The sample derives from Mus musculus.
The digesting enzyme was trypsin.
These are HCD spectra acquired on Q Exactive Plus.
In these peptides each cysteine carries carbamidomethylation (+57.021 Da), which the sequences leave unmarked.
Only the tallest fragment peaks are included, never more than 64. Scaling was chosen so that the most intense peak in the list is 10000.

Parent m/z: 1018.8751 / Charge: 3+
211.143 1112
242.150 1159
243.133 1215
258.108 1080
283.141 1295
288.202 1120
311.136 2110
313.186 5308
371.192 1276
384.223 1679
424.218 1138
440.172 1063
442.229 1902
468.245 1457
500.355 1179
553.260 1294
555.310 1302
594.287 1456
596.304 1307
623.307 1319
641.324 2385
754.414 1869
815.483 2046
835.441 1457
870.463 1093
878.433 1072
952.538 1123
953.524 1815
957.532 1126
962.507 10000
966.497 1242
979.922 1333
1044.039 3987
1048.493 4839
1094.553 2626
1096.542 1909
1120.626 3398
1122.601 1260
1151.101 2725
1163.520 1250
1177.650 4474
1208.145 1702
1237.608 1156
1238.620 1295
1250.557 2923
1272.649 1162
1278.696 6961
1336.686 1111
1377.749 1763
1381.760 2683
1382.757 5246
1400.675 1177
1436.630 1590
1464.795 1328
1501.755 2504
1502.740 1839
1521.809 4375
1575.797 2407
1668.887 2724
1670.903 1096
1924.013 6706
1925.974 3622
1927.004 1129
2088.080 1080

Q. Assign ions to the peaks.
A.
243.13	internal-EI
258.11	internal-GAE
288.20	y2
313.19	b3
371.19	internal-GAEI
384.22	b4
424.22	b5-NH3
500.36	y4
623.31	b7-H2O
641.32	b7
754.41	b8
815.48	y6
870.46	y16 2+
952.54	y7
962.51	y18 2+
1044.04	y19 2+
1094.55	y20 2+
1120.63	y9
1151.10	y21 2+
1177.65	y10
1278.70	y11
1377.75	y12
1464.80	y13
1521.81	y14
1668.89	y15
1924.01	y18

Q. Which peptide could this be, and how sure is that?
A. LAQAGAEILTYPSAFGSVTGPAHWEVLLR (confidence 99%)
Looks chimeric with: FKEPPAYGPMCDILWSDPLEDFGNEK, 3+, precursor 1019.13. Ions: y5 594.29, y9 1048.49, y10 1163.52, y11 1250.56, y12 1436.63